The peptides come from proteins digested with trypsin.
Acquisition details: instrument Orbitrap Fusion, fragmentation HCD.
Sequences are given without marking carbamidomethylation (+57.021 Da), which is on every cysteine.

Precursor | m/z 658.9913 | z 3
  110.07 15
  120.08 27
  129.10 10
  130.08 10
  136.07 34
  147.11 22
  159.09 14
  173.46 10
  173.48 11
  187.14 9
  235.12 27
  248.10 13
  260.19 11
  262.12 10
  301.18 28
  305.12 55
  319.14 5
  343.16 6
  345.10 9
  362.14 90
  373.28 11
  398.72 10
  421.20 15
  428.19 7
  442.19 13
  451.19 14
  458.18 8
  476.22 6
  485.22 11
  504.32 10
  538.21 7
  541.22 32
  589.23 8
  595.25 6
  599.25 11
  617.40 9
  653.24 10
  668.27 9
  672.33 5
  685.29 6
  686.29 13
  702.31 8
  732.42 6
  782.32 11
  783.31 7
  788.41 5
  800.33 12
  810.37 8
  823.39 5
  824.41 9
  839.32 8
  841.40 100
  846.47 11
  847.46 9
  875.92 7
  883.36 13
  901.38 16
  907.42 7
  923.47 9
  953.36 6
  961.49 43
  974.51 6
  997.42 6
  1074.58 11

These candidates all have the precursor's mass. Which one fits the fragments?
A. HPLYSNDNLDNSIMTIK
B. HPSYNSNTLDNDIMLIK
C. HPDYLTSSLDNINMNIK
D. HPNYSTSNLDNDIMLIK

Option: B; peptide: HPSYNSNTLDNDIMLIK. Matched b and y ions stand at 3 for A, 17 for B, 5 for C and 14 for D.

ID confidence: confident, 99%
Peaks accounted for: 110.07 = imm(H), 129.10 = y1-H2O+, 130.08 = y1-NH3+, 136.07 = imm(Y), 147.11 = y1+, 187.14 = y3++, 235.12 = b2+, 260.19 = y2+, 343.16 = internal-LDN, 345.10 = internal-DND, 373.28 = y3+, 442.19 = b8-H2O++, 451.19 = b8++, 458.18 = internal-LDND, 485.22 = b4+, 504.32 = y4+, 599.25 = b5+, 617.40 = y5+, 668.27 = b6-H2O+, 686.29 = b6+, 732.42 = y6+, 782.32 = b7-H2O+, 783.31 = b7-NH3+, 800.33 = b7+, 846.47 = y7+, 883.36 = b8-H2O+, 901.38 = b8+, 961.49 = y8+, 997.42 = b9-NH3+, 1074.58 = y9+
Likely also present: YPIEHGIITNWDDM(+15.99)EK (3+, m/z 659.64): 538.21 = y4+, 653.24 = y5+, 839.32 = y6+, 953.36 = y7+